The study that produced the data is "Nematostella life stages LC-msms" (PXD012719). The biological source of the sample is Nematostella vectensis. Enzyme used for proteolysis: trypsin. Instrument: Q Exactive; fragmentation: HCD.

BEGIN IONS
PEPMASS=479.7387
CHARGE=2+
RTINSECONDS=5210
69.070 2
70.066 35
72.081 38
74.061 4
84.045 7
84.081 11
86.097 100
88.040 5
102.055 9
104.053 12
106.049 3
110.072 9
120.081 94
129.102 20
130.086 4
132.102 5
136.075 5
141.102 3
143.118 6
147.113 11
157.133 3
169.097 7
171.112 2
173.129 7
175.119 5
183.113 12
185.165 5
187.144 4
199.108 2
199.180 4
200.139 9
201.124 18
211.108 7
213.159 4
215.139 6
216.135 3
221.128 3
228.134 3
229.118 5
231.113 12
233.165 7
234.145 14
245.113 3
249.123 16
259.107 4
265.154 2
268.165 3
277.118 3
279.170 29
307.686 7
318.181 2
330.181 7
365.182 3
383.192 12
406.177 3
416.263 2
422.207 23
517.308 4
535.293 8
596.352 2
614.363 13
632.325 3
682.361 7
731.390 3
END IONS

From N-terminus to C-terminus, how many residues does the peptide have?
Number of residues: 8.

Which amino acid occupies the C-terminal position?
It is lysine (K).

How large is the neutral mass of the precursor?
Neutral mass: 957.463 Da; formula: (m/z − 1.00728) × 2.

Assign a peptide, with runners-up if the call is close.
1. EFFLGMSK, 0.99

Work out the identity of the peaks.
[(147.11, "y1"), (234.15, "y2"), (365.18, "y3"), (422.21, "y4"), (535.29, "y5"), (682.36, "y6"), (277.12, "b2"), (129.10, "y1-H2O"), (130.09, "y1-NH3"), (216.14, "y2-H2O"), (259.11, "b2-H2O"), (406.18, "b3-H2O"), (102.06, "a1"), (249.12, "a2"), (143.12, "internal-LG-CO"), (171.11, "internal-LG"), (318.18, "internal-FLG"), (84.05, "immonium E-H2O"), (84.08, "immonium K-NH3"), (86.10, "immonium L/I"), (104.05, "immonium M"), (120.08, "immonium F")]

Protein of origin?
Uncharacterized protein (NEMVEDRAFT_v1g238064, A7RGF1), residues 200 to 207.

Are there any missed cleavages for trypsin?
Zero.

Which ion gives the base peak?
The peak at m/z 86.097 belongs to immonium L/I, i.e. the immonium ion of leucine or isoleucine.